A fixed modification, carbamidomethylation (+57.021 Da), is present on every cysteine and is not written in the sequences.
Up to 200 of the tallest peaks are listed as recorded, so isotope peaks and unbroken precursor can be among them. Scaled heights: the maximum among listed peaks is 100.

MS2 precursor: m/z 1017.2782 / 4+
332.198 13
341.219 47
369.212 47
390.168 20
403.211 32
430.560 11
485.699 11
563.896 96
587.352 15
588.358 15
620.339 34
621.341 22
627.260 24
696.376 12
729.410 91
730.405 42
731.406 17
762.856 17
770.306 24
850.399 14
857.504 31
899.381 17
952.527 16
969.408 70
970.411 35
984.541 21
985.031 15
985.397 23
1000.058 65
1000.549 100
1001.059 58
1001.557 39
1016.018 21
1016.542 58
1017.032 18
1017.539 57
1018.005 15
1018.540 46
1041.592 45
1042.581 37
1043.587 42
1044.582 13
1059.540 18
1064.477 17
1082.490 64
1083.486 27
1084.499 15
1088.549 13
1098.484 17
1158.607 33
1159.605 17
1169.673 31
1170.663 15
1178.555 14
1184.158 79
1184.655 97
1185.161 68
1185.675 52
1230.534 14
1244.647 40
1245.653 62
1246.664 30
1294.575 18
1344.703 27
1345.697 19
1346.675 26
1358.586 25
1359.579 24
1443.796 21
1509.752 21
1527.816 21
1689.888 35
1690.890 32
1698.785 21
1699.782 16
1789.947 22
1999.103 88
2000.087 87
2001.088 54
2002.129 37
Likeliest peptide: HLEGMSDQAIM[+15.9949]ELNLPTGIPIVYELDQALKPTKPMR with an M+1 precursor, probability 90%
Elemental formula: C179H294N46O55S3
Calculated mass: 4064.0785 Da
Bond coverage: 11 of 35
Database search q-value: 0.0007
Observed mass: 4065.084 Da (M+1 peak)
Residues the ladder does not order: H1-D7, Q8-A9, M11-E12, L13-L15, P16-I19, P20-V22, Y23-D26, Q27-L29, P31-K33, P34-R36
Peak assignments:
- 1184.66: y(21)++ 13C
- 729.41: y(6)
- 1999.10: y(17)
- 1184.16: y(21)++
- 969.41: b(9)
- 1185.16: y(21)++ 13C2
- 1000.06: y(17)++
- 1082.49: b(10)
- 341.22: int. LNL
- 369.21: int. LPTG
- 970.41: b(9) 13C
- 1689.89: y(14)
- 1690.89: y(14) 13C
- 403.21: y(3)
- 1169.67: y(10)
- 857.50: y(7)
- 1083.49: b(10) 13C
- 1358.59: b(12)
- 1359.58: b(12) 13C
- 770.31: b(7)
- 1698.79: b(15)
- 390.17: int. IM[+15.9949]E
- 1017.03: precursor++++
- 1294.58: b(12)-CH4SO
- 1064.48: b(10)-H2O
- 1699.78: b(15) 13C
- 1084.50: b(10) 13C2

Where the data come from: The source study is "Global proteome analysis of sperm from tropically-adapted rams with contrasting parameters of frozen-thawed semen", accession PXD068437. The sample was obtained from Ovis aries. Sample conditions: strain: hair sheep. Digestion protease: trypsin. Measured on Q Exactive Plus.